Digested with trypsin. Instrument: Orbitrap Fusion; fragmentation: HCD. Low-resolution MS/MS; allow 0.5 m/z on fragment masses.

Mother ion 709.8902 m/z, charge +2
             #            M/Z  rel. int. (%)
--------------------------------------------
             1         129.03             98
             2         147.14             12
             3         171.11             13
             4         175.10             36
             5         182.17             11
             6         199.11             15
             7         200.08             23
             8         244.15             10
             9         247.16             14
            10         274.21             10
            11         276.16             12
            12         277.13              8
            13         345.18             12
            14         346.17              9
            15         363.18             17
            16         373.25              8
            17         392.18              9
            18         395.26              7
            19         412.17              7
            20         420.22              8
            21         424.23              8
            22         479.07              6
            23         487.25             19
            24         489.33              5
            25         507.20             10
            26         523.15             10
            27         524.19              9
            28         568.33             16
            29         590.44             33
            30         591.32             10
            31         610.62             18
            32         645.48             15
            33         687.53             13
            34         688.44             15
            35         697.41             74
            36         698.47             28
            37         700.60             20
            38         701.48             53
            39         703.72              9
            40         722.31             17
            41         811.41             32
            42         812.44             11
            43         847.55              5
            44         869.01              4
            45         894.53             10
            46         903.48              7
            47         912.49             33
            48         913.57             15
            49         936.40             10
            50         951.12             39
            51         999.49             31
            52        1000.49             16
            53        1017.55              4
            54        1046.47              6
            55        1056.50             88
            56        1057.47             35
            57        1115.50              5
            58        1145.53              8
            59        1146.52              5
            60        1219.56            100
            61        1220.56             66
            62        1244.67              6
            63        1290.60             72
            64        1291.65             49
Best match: KAYGSTNPINVVR
Certainty: 99%
PTMs: none; Calculated monoisotopic mass: 1417.7678 Da; Mass error: -1.3 ppm; Intensity explained: 65%; Cleavages seen: 11 of 12; Observed mass: 1417.766 Da; Specificity: one end was not made by the enzyme
What each peak is: y1 at 175.10 | y2 at 274.21 | y3 at 373.25 | y4 at 487.25 | y6 at 697.41 | y7 at 811.41 | y8 at 912.49 | y9 at 999.49 | y10 at 1056.50 | y11 at 1219.56 | y11²⁺ at 610.62 | y12 at 1290.60 | b2 at 200.08 | b3 at 363.18 | b4 at 420.22 | b5 at 507.20 | b7 at 722.31 | b10 at 1046.47 | b11 at 1145.53 | b12 at 1244.67 | y8-H2O at 894.53 | b2-H2O at 182.17 | b3-H2O at 345.18 | b5-H2O at 489.33 | a4 at 392.18 | a5 at 479.07 | y6 isotope at 698.47 | y7 isotope at 812.44 | y8 isotope at 913.57 | y9 isotope at 1000.49 | y10 isotope at 1057.47 | b11 isotope at 1146.52 | y11 isotope at 1220.56 | y12 isotope at 1291.65